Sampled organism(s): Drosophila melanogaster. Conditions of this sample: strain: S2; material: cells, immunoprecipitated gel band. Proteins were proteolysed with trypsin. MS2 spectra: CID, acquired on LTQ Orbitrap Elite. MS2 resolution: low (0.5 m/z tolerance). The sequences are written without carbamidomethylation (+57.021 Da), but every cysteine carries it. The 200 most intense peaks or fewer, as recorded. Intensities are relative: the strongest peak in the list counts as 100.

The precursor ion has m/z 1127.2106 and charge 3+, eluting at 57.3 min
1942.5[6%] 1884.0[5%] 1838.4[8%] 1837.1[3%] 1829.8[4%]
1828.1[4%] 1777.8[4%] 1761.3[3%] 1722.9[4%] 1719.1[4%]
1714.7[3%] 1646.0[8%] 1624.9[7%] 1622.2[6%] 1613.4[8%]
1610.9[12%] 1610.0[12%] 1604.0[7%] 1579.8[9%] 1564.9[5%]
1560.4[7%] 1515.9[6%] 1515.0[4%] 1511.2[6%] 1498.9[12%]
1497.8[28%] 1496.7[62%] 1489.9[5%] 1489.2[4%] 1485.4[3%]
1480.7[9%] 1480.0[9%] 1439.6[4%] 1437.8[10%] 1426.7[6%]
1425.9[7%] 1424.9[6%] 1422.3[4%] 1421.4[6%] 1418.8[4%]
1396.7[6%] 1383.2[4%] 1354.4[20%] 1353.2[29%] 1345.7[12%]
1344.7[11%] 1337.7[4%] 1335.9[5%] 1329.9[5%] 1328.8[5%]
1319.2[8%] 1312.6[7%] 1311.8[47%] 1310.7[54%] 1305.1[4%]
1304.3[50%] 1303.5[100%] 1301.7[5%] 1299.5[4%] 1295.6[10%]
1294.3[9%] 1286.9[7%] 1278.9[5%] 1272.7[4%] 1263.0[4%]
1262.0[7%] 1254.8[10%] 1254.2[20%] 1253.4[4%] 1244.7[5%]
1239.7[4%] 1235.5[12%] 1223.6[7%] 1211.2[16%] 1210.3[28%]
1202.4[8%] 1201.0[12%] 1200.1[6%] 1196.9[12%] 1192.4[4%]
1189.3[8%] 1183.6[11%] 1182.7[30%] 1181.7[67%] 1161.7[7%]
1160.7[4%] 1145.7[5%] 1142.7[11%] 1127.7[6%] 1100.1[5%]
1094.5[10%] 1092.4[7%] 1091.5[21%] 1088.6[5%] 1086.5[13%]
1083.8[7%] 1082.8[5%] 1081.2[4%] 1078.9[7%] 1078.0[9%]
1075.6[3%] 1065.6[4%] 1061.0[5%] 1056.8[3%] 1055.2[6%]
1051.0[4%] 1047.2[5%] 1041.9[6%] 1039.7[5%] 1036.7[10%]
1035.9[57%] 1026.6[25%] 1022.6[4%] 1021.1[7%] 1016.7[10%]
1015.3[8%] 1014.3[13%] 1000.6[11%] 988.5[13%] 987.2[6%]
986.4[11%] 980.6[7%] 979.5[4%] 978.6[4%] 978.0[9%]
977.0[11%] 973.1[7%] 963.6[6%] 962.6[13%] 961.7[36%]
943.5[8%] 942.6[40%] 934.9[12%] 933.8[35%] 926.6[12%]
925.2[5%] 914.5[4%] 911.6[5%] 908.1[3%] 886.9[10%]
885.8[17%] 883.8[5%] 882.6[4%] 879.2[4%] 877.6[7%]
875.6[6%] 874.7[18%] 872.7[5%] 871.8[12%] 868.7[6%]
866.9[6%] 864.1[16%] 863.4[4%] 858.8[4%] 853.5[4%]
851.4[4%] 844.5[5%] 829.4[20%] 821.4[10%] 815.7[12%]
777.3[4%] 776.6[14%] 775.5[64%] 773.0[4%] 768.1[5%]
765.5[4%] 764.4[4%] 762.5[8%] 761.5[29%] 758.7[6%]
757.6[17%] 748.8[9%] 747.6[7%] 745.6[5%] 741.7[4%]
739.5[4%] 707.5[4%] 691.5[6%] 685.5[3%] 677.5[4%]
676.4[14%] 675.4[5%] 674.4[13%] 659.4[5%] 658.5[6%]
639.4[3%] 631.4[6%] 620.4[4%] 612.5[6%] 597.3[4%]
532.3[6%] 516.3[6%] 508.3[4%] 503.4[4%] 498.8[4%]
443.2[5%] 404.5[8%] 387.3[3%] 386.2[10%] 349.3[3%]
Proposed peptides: {"HSQSVHVPQCPANTNLLWEGYSLSGNVAASR": "near certain"}
Modified residues: only the fixed ones
Molecular formula: C145H223N45O47S
Monoisotopic mass: 3378.6164 Da
Share of listed intensity explained: 43%
Measured neutral mass: 3378.610 Da
Residues whose order the peaks leave open: H1-H6, P11-A12, N13-N15, G20-Y21, G25-N26, V27-A28, A29-R31
Peak identities:
y5: 503.4
y7: 674.4
y8: 761.5
y9: 874.7
y10: 961.7
y12: 1181.7
y13: 1310.7
y14: 1496.7
y15: 1610.0
y16: 1722.9
y23²⁺: 1254.8
y24²⁺: 1303.5
b6: 676.4
b7: 775.5
b9: 1000.6
b10: 1160.7
b12: 1328.8
b15²⁺: 829.4
b17: 1884.0
b17²⁺: 942.6
b18²⁺: 1035.9
b19²⁺: 1100.1
b21²⁺: 1210.3
b28³⁺: 1016.7
y4-H2O: 386.2
y24-H2O²⁺: 1294.3
b27-H2O²⁺: 1480.0
y19²⁺ or b18-H2O²⁺: 1026.6
y7 isotope: 675.4
b6 isotope: 677.5
y8 isotope: 762.5
b7 isotope: 776.6
y9 isotope: 875.6
y10 isotope: 962.6
y12 isotope: 1182.7
y13 isotope: 1311.8
b12 isotope: 1329.9
y14 isotope: 1497.8
y15 isotope: 1610.9